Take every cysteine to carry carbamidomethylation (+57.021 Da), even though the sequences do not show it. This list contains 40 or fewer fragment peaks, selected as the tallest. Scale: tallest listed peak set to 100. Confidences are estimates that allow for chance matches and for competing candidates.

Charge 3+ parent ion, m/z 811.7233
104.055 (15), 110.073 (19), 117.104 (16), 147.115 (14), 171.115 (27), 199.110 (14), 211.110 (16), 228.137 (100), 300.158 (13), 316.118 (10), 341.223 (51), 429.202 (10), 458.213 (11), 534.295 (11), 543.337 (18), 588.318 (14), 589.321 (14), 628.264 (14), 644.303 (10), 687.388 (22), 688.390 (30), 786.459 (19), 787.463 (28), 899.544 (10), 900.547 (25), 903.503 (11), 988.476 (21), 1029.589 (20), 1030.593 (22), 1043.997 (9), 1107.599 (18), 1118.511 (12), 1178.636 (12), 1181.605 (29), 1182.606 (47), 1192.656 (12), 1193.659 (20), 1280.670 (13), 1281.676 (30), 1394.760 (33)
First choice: TPMQWTDEEHAGFTTGTPWLK
Conf.: 90%
Not ruled out: n/a
Modified residues: none; Bond coverage: 7 of 20; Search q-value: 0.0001; Protein: Alpha,alpha-phosphotrehalase (treC, A0AAW9K4P6)
Peaks accounted for:
ion	m/z
immonium M	104.055
immonium H	110.073
y1	147.115
a2	171.115
b2	199.110
b4	458.213
y4	543.337
b10++	628.264
y8	903.503
y17++	988.476
y18-NH3++	1043.997
y10	1107.599
y11	1178.636
Likely interfering peptide: LGEEYELVVDQVAR, 2+, precursor 810.43. Ions: b3 300.158, b4 429.202, y5 588.318, y6 687.388, y7 786.459, y8 899.544

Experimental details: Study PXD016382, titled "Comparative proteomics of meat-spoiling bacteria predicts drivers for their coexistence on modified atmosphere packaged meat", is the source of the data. Sample conditions: material: bacterial cells; medium: meat simulation medium; time: exponential growth phase. The protease here was trypsin. The instrument was Q Exactive HF-X, and the fragmentation method was HCD.